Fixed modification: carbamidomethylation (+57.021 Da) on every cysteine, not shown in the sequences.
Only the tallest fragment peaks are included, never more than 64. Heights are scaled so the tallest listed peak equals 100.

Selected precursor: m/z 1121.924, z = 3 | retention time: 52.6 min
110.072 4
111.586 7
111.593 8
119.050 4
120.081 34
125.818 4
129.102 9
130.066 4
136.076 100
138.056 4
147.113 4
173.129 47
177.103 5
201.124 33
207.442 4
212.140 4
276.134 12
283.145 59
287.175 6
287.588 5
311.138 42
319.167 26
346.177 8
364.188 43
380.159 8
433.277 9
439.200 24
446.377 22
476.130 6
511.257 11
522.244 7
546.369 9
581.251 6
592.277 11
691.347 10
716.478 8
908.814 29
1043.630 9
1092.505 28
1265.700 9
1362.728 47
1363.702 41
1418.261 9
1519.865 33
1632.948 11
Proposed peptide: SIYFQPPSFYVSAQDLPHIENGGVAVLTGKK as its M+1 isotope - fairly high, 90%
PTMs: none
Share of listed intensity explained: 70%
Source protein: Apoptosis-inducing factor 1, mitochondrial (AIFM1, O95831)
Protein positions: 202-232
Organism: Homo sapiens
Order not shown by the fragments: S1-I2, P6-D15, P17-E20, N21-V26, T28-K30
Marked peaks: 136.076: imm(Y) | 283.145: internal YF-CO | 173.129: a_2 | 1362.728: y_26 2+ | 364.188: b_3 | 311.138: internal YF | 120.081: imm(F) | 201.124: b_2 | 1519.865: y_15 | 439.200: internal YFQ | 276.134: internal FQ | 511.257: b_4 | 592.277: internal PPSFY | 1632.948: y_16 | 691.347: internal PPSFYV | 1043.630: y_11 | 433.277: y_4 | 546.369: y_5 | 129.102: y_1-H2O | 346.177: b_3-H2O | 287.175: internal TGK | 147.113: y_1 | 110.072: imm(H)

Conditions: The sample originates from Homo sapiens. Protein digestion was performed with trypsin. The data were collected using HCD fragmentation.